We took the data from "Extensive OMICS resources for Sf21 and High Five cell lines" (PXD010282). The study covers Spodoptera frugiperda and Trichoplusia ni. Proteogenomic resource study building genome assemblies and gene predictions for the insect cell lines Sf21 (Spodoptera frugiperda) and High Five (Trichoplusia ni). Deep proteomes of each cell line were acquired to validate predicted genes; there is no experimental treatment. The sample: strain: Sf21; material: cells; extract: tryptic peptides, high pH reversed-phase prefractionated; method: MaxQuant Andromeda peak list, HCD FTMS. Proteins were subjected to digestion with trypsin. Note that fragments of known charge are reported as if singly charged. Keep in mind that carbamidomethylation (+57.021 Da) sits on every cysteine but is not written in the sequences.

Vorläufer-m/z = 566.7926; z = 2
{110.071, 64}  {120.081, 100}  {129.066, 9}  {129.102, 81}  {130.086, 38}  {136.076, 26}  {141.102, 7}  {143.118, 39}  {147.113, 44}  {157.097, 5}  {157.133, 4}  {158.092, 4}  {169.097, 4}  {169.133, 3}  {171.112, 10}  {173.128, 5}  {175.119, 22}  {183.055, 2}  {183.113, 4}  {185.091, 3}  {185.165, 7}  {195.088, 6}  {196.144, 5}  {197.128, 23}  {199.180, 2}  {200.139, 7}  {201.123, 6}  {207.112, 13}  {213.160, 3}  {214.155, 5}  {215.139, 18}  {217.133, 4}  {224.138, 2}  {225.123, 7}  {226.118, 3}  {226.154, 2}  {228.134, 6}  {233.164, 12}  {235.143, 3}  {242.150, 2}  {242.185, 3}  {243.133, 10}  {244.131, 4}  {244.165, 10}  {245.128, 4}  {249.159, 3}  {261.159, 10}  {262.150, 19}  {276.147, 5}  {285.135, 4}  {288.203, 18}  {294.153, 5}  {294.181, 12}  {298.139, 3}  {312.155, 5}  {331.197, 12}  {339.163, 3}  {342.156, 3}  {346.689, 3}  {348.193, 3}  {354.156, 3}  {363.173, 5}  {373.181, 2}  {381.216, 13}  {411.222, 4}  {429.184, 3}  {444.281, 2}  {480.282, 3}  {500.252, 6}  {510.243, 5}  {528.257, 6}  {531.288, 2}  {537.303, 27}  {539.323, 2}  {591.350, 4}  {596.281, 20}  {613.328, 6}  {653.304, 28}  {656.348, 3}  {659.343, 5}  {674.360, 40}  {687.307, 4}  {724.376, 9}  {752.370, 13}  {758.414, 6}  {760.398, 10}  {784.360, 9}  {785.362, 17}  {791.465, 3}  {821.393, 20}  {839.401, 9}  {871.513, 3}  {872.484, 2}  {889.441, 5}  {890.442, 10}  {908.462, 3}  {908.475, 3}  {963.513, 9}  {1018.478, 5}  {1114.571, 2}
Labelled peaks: y1 = 147.113, y2 = 294.181, y3 = 381.216, y4 = 480.282, y5 = 537.303, y6 = 674.360, y7²⁺ = 411.222, y8 = 908.462, b2 = 225.123, b3 = 312.155, b5 = 596.281, b6 = 653.304, b7 = 752.370, b8 = 839.401, y1-H2O = 129.102, y1-NH3 = 130.086, y6-H2O = 656.348, y8-H2O = 890.442, b2-H2O = 207.112, b8-H2O = 821.393, a2 = 197.128, a7 = 724.376, int GV = 157.097, int LS-CO = 173.128, int LS-H2O = 183.113, int HG = 195.088, int LS = 201.123, int GVS-H2O = 226.118, int GVS = 244.131, int FH = 285.135, int FHG = 342.156, int LSF = 348.193, int SFHG = 429.184, imm. H = 110.071, imm. F = 120.081
Candidate peptides:
  [Gln->pyro-Glu]-QLSFHGVSFK, firm
Elemental formula: C54H77N13O14 | Mass error: -0.6 ppm | Matched intensity: 58% | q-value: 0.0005 | Residues the ladder does not order: Q1-L2